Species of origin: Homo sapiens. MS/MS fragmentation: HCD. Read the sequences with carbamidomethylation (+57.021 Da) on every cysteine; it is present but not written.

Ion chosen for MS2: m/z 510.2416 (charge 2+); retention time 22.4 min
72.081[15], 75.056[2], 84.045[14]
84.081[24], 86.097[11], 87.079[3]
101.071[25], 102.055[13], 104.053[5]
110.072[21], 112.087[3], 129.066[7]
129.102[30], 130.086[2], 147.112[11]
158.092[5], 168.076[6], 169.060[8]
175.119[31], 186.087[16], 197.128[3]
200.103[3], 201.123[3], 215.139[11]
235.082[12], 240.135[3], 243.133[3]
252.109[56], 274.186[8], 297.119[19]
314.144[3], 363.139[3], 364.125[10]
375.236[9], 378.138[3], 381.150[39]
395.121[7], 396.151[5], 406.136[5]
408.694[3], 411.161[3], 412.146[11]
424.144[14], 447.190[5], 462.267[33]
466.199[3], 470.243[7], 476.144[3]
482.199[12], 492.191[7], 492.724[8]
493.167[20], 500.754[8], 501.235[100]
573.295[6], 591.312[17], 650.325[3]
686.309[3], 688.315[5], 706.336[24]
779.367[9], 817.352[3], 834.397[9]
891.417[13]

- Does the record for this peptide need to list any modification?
  The answer is no.

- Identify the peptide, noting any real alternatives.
  QGQDESTVR
Posterior probability: 0.99

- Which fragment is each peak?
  {"immonium V": 72.08, "immonium E-H2O": 84.05, "a1": 101.07, "immonium E": 102.06, "immonium R-NH3": 112.09, "a2": 158.09, "b2-H2O": 168.08, "b2-NH3": 169.06, "y1": 175.12, "b2": 186.09, "int TV": 201.12, "y2": 274.19, "b3-NH3": 297.12, "b3": 314.14, "y3": 375.24, "y7-H2O(2+)": 408.69, "b4-H2O": 411.16, "b4-NH3": 412.15, "y4": 462.27, "prec-H2O(2+)": 501.24, "y5-H2O": 573.30, "y5": 591.31, "y6": 706.34, "y7": 834.40, "y8": 891.42}

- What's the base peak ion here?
  The peak at m/z 501.235 is assigned to prec-H2O(2+), which represents the whole peptide after loss of water.